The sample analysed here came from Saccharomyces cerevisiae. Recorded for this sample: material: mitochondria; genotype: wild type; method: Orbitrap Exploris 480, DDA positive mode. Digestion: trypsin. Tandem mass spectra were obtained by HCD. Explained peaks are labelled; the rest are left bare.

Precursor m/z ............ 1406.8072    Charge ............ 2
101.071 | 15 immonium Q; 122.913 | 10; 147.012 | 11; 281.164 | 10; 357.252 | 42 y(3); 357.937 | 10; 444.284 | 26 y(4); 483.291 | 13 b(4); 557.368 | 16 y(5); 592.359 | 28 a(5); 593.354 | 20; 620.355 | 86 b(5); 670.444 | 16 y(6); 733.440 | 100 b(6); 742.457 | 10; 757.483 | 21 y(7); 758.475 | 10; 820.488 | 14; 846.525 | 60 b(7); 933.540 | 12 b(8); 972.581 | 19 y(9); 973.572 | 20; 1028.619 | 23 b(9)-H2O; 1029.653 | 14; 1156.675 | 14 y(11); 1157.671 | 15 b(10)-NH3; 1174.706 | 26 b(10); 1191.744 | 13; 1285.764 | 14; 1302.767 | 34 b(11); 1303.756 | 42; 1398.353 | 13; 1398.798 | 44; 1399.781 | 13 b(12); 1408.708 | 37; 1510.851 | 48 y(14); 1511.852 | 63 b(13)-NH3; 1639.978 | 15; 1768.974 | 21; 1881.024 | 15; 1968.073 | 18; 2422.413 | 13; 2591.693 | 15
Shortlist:
* LLQQHIISLQQPEQLASQSLLSPLK	0.99
Modified residues: none
Elemental formula: C126H214N34O38
Precursor mass error: +5.0 ppm
Share of listed intensity explained: 64%
Protein match: Large ribosomal subunit protein uL22m (MRPL22, P53881)